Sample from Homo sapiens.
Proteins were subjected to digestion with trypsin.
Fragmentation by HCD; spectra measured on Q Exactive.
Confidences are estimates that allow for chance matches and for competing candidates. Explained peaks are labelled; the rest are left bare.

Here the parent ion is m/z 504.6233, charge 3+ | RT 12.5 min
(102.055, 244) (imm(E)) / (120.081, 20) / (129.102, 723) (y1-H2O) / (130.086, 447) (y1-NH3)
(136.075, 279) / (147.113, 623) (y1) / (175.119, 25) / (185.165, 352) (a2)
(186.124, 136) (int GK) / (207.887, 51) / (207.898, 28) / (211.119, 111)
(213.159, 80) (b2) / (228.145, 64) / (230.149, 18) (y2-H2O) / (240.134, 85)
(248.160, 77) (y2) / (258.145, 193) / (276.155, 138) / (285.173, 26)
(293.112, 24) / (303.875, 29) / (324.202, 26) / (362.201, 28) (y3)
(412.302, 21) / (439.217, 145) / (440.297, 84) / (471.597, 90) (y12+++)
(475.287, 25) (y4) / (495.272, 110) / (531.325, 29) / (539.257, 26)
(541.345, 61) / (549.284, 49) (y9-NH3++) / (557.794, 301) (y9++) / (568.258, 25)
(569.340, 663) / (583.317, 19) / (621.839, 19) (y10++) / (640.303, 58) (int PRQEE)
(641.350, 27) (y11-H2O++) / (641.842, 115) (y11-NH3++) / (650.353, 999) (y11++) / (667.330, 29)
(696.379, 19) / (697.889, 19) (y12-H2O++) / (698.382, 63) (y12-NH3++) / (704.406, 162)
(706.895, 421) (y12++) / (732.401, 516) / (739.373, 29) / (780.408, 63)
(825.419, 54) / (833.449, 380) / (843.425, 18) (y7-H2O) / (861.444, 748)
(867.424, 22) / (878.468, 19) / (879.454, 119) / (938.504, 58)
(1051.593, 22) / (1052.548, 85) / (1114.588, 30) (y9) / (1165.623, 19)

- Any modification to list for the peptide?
  No, there is none to report.

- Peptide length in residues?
  The peptide has 13 residues.

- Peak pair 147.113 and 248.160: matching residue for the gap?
  They sit 101.047 apart, and that matches threonine (T) (residue mass 101.048).

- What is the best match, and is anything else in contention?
  VLGKPRQEELNTK
Match probability: 99%
Probable second peptide in the scan: ARIVEYEK, charge 2, m/z 504.28; its peaks: 228.145 [b2]; 276.155 [y2]; 439.217 [y3]; 440.297 [b4]; 568.258 [y4]; 569.340 [b5]; 667.330 [y5]; 732.401 [b6]; 780.408 [y6]; 861.444 [b7]